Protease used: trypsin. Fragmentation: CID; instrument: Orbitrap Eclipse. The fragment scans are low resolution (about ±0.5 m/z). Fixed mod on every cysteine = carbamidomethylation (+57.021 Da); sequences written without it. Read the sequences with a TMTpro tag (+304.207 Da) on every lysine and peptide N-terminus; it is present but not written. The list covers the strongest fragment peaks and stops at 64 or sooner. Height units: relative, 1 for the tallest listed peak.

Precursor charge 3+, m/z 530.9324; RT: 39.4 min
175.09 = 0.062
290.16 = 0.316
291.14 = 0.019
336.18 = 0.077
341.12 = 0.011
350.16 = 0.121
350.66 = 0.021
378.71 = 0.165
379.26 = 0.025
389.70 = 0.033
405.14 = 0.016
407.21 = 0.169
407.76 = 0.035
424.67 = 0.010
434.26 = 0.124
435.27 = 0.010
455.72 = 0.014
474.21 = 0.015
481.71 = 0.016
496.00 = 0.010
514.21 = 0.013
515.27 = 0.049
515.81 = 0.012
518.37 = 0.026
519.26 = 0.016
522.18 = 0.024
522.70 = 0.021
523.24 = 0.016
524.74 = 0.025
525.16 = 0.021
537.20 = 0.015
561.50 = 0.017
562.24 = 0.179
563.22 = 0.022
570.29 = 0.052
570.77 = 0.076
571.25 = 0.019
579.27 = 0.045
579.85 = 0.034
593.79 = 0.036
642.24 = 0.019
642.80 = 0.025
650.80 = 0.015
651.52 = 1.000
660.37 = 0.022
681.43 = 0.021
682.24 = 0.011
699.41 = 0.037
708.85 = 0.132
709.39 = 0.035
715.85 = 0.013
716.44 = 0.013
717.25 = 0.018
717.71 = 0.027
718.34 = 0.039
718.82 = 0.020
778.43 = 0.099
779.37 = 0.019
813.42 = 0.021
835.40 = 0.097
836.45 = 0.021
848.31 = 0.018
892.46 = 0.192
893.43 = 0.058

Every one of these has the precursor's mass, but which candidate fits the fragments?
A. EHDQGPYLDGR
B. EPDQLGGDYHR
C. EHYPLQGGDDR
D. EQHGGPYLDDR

The answer is D, EQHGGPYLDDR.

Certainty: 0.99
Annotation: y1 at 175.09, y2 at 290.16, y4 at 518.37, y6 at 778.43, y6++ at 389.70, y7 at 835.40, y8 at 892.46, y9++ at 515.27, y10++ at 579.27, b1 at 434.26, b2 at 562.24, b3 at 699.41, b3++ at 350.16, b4++ at 378.71, b5 at 813.42, b5++ at 407.21, b8++ at 593.79, b9++ at 651.52, b10++ at 708.85, y10-H2O++ at 570.29, b1 isotope at 435.27, b2 isotope at 563.22, y6 isotope at 779.37, y7 isotope at 836.45